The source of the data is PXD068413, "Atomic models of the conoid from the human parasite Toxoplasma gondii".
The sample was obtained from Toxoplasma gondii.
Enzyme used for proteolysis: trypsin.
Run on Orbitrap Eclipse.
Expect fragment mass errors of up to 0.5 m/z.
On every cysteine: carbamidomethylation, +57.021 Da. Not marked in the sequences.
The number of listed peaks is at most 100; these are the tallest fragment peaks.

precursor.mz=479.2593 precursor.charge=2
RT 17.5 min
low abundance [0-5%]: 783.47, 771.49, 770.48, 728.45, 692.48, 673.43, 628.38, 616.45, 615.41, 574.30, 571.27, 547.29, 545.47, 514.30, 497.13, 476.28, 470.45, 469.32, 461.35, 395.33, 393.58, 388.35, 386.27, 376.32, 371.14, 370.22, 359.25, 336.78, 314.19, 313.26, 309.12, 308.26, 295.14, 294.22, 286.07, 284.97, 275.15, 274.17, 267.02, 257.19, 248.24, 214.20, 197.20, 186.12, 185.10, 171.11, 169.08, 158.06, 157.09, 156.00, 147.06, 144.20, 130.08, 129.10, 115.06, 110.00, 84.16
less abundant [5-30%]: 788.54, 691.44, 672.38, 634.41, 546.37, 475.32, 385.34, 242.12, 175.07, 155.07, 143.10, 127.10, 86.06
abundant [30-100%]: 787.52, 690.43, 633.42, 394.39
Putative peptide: GLPGSASNVR (secure)
Monoisotopic mass: 956.5039 Da
Explained intensity: 79%
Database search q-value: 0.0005
Source protein: Uncharacterized protein (TGME49_224700, S8F0H4)
Location: 629-638
Organism: Toxoplasma gondii
Residues whose order the peaks leave open: G1-L2, N8-V9
Peaks accounted for: 86.06 is immonium L/I | 143.10 is a2 | 171.11 is b2 | 175.07 is y1 | 385.34 is y8-H2O++ | 388.35 is y3 | 394.39 is y8++ | 470.45 is precursor-H2O++ | 475.32 is y4 | 476.28 is y4 M+1 | 546.37 is y5 | 547.29 is y5 M+1 | 615.41 is y6-H2O | 616.45 is y6-H2O M+1 | 633.42 is y6 | 634.41 is y6 M+1 | 672.38 is y7-H2O | 690.43 is y7 | 691.44 is y7 M+1 | 787.52 is y8 | 788.54 is y8 M+1